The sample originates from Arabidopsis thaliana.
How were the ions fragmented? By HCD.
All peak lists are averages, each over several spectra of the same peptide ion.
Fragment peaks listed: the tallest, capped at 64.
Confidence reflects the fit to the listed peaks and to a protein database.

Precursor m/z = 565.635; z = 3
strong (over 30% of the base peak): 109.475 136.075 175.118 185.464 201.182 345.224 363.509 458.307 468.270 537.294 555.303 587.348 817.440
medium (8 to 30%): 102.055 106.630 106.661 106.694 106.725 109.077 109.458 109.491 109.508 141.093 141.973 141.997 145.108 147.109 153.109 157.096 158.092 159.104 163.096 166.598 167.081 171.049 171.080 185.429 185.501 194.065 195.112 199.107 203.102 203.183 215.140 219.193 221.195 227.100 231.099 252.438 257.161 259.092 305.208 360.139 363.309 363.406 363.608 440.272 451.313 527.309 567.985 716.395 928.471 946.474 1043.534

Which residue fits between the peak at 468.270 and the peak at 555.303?
The gap comes to 87.033. The residue that fits is serine (S), residue mass 87.032.

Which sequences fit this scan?
(+304.21)-YSPPETEEIAVR
Confidence in the match: 99%

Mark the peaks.
175.118 = y1 +R; 345.224 = y3 +AV; 458.307 = y4 +I; 587.348 = y5 +E; 716.395 = y6 +E; 817.440 = y7 +T; 946.474 = y8 +E; 1043.534 = y9 +P; 468.270 = b1 +(+304.21)-Y; 555.303 = b2 +S; 158.092 = y1-NH3; 257.161 = y2-NH3; 928.471 = y8-H2O; 537.294 = b2-H2O; 440.272 = a1; 527.309 = a2; 195.112 = int. PP; 199.107 = int. PE-CO; 203.102 = int. ET-CO; 227.100 = int. PE; 231.099 = int. ET; 259.092 = int. EE; 360.139 = int. ETE; 102.055 = imm E; 136.075 = imm Y; 305.208 = tag ion

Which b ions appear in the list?
b1 and b2.

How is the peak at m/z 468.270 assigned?
The annotation at m/z 468.270 is b1, which stands for the first residue (Y), charge 1+.